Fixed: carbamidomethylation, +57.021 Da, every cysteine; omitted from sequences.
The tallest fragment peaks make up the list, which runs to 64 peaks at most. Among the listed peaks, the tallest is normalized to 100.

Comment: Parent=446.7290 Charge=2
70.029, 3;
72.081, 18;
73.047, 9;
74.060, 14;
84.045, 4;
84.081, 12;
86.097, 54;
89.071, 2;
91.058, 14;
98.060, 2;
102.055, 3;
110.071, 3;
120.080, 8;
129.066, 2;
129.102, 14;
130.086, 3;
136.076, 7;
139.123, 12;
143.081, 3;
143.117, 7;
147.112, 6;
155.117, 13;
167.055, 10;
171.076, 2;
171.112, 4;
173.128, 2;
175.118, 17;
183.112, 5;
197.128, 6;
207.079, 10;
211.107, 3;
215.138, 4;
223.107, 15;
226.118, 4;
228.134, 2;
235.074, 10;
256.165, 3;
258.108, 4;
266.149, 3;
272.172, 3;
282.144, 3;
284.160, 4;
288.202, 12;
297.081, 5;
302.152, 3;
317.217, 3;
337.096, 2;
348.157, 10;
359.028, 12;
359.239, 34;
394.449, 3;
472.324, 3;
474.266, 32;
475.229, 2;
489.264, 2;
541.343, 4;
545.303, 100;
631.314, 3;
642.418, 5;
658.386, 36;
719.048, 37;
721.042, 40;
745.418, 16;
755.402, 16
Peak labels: y1 175.118, y2 288.202, y3 359.239, y4 474.266, y5 545.303, y6 658.386, y7 745.418, b2 235.074, b3 348.157, b2-CH4SO 171.076, b3-CH4SO 284.160, a2 207.079, int. ADA 258.108, imm(L/I) 86.097
Possible identities:
1. M(+15.99)SIADALR (confidence 0.99)
Modified residues: oxidation on M1
Formula: C36H65N11O13S
Monoisotopic mass: 891.4484 Da
Mass error: -5.5 ppm
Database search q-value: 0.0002
From protein: cAMP-dependent protein kinase type II regulatory subunit (G4LV34)
Neutral mass: 891.443 Da

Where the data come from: Organism(s): Schistosoma mansoni. Sample details: material: esophageal fragment of adult worm; time: adult, 45 days after mouse infection. Protease for the digest: trypsin. For these measurements the instrument was Q Exactive HF.